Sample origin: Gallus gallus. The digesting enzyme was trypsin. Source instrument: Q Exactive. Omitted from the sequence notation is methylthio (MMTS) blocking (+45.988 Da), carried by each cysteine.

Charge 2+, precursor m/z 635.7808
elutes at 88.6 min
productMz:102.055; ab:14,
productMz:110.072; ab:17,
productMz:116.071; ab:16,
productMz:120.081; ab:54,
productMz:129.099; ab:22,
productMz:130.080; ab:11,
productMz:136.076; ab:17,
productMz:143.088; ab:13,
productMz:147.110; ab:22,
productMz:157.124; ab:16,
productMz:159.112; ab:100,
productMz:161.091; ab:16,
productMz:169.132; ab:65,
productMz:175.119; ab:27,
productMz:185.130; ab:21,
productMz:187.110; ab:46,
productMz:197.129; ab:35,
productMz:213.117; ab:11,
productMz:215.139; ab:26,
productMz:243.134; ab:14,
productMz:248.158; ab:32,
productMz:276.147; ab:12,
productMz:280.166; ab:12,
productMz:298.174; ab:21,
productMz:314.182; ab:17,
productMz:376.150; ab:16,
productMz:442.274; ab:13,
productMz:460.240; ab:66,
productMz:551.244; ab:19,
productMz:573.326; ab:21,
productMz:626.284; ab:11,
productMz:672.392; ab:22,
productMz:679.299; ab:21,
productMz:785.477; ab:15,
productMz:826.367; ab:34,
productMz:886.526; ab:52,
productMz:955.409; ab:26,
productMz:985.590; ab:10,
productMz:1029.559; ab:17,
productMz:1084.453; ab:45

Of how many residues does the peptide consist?
10 residues.

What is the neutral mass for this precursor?
1269.547 Da; that is (m/z − 1.00728) times 2.

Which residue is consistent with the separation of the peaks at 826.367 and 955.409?
Between the peaks lies a gap of 129.042, matching glutamate (E), for which the residue mass is 129.043.

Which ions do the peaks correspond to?
175.12: y1 +R; 551.24: y4 +CLN; 679.30: y5 +Q; 826.37: y6 +F; 955.41: y7 +E; 1084.45: y8 +E; 187.11: b2 +SV; 159.11: a2; 102.06: imm E; 120.08: imm F

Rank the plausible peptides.
1. SVEEFQCLNR [0.99]
Further peaks fit a co-eluting peptide: STPVTIVLPDTK (2+), giving 248.16: y2; 460.24: y4; 573.33: y5; 672.39: y6; 785.48: y7; 886.53: y8; 985.59: y9